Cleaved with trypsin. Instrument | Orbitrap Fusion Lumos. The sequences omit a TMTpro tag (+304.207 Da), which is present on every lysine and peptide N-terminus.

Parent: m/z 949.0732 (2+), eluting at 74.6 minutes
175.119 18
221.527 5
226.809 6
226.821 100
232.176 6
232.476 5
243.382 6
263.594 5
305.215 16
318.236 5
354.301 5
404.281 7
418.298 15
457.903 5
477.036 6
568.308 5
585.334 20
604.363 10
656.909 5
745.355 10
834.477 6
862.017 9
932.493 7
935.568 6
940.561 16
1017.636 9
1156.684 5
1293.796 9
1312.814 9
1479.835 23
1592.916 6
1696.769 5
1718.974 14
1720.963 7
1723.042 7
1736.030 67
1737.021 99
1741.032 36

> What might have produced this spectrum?
LGEYLKPLAER
Confidence: 99%

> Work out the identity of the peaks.
y1 (175.12) | y5 (585.33) | y6 (1017.64) | y10 (1479.84) | b1 (418.30) | b3 (604.36) | b6 (1312.81) | b6++ (656.91) | b10 (1723.04) | b10++ (862.02) | y5-NH3 (568.31) | p-NH3++ (940.56) | cleaved tag (305.22)

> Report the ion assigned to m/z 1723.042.
The ion at m/z 1723.042 is b10, corresponding to the first 10 residues (LGEYLKPLAE), charge 1+.

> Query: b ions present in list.
b1, b3, b6 and b10.

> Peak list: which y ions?
y1, y5, y6 and y10.

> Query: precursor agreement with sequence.
Theoretical m/z 949.0738; mass error -0.6 ppm.